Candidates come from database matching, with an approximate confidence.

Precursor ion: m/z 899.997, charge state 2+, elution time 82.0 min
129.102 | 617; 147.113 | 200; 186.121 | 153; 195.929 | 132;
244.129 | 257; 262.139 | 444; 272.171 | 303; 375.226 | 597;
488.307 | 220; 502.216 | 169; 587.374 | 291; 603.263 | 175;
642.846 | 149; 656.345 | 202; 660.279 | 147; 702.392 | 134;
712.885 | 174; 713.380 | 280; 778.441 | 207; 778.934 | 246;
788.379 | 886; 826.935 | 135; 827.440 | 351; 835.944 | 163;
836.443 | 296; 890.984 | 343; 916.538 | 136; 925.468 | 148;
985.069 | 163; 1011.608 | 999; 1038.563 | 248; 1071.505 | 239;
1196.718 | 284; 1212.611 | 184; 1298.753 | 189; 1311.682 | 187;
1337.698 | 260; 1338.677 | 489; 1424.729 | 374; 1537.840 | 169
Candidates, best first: {"KDEETGKPLVDVILDK": "99%"}
Mods: none
Molecular formula: C79H135N19O28
Monoisotopic mass: 1797.9724 Da
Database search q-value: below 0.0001
Order not shown by the fragments: P8-V10
Ion assignments: 129.102 y1-H2O | 147.113 y1 | 244.129 b2 | 262.139 y2 | 375.226 y3 | 488.307 y4 | 502.216 b4 | 587.374 y5 | 603.263 b5 | 656.345 b12^2+ | 660.279 b6 | 702.392 y6 | 712.885 b13^2+ | 778.441 y14^2+ | 788.379 b7 | 826.935 b15^2+ | 827.440 y15-NH3^2+ | 835.944 y15^2+ | 836.443 y15^2+ isotope | 890.984 parent-H2O^2+ | 1011.608 y9 | 1196.718 y11 | 1212.611 b11 | 1311.682 b12 | 1537.840 b14

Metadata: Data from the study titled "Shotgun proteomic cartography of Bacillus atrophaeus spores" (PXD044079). Taxonomy: Bacillus atrophaeus ATCC 9372. Conditions of this sample: strain: ATCC 9372; material: spores; extract: SDS-PAGE single band, trypsin digest. Protease for the digest: trypsin. Mass spectrometer: Q Exactive HF.